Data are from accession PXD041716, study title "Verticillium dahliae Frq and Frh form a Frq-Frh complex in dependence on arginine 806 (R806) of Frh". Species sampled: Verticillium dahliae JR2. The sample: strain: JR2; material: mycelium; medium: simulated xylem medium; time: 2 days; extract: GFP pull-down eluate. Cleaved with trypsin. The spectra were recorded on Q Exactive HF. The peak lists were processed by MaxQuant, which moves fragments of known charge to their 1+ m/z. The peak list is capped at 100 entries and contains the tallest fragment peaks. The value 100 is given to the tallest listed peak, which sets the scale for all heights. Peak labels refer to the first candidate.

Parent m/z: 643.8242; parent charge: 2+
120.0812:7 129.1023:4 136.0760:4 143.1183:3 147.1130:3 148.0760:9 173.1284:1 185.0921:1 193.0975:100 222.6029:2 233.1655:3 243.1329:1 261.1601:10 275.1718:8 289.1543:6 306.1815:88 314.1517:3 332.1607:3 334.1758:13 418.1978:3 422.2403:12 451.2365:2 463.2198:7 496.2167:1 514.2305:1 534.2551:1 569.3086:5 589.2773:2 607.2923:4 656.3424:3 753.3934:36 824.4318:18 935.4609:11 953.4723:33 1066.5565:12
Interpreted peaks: [(147.1130, "y1 +K"), (275.1718, "y3 +GA"), (422.2403, "y4 +F"), (569.3086, "y5 +F"), (656.3424, "y6 +S"), (753.3934, "y7 +P"), (824.4318, "y8 +A"), (953.4723, "y9 +E"), (1066.5565, "y10 +L"), (334.1758, "b2 +[Carbamidomethyl]-YL"), (463.2198, "b3 +E"), (534.2551, "b4 +A"), (129.1023, "y1-H2O"), (935.4609, "y9-H2O"), (193.0975, "a1"), (306.1815, "a2"), (185.0921, "internal PS"), (243.1329, "internal LE"), (314.1517, "internal PSF-H2O"), (332.1607, "internal PSF"), (607.2923, "internal PSFFGA"), (120.0812, "imm F"), (136.0760, "imm Y")]
Proposed peptide: [Carbamidomethyl]-YLEAPSFFGAK (80%); or something else (20%)
Precursor neutral mass: 1285.634 Da